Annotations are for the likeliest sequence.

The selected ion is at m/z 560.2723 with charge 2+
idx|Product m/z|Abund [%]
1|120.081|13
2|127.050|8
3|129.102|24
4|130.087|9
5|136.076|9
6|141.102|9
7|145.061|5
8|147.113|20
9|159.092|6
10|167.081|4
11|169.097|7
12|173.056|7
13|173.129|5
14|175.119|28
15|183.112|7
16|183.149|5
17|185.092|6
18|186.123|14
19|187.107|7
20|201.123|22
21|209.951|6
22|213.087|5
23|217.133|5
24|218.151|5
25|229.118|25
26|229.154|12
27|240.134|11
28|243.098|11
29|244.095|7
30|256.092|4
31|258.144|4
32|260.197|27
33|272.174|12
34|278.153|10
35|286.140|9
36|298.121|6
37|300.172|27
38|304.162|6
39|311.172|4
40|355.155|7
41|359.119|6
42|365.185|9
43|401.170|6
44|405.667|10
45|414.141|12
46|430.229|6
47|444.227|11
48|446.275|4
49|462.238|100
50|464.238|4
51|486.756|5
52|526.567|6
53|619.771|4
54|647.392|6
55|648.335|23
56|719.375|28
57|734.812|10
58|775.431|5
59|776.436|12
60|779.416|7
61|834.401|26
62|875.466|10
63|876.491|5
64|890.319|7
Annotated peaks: 147.113 = y_1 +K | 278.153 = y_2 +M | 365.185 = y_3 +S | 462.238 = y_4 +P | 648.335 = y_6 +SV | 719.375 = y_7 +A | 834.401 = y_8 +D | 173.056 = b_2 +GD | 286.140 = b_3 +L | 401.170 = b_4 +D | 129.102 = y_1-H2O | 130.087 = y_1-NH3 | 444.227 = y_4-H2O | 145.061 = a_2 | 258.144 = a_3
Proposed peptides:
1. GDLDASVPSMK - 99%
Modified residues: none | Chemical formula: C46H78N12O18S | Theoretical neutral mass: 1118.5278 Da | Precursor error: +2.0 ppm | Share of listed intensity explained: 39% | Backbone bonds with an ion: 8 of 10 | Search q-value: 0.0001 | Organism: Homo sapiens | Neutral mass: 1118.530 Da | Stretches of unproven order: G1-D2, S6-V7

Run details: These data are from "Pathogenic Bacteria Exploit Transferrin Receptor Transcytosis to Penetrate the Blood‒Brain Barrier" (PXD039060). The specimen is from Homo sapiens. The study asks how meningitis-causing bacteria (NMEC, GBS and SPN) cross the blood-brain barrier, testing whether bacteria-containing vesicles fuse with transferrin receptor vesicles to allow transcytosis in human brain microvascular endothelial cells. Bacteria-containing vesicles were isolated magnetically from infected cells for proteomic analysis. The peptides result from digestion with trypsin. The instrument in this experiment was Q Exactive HF; ions were fragmented by HCD.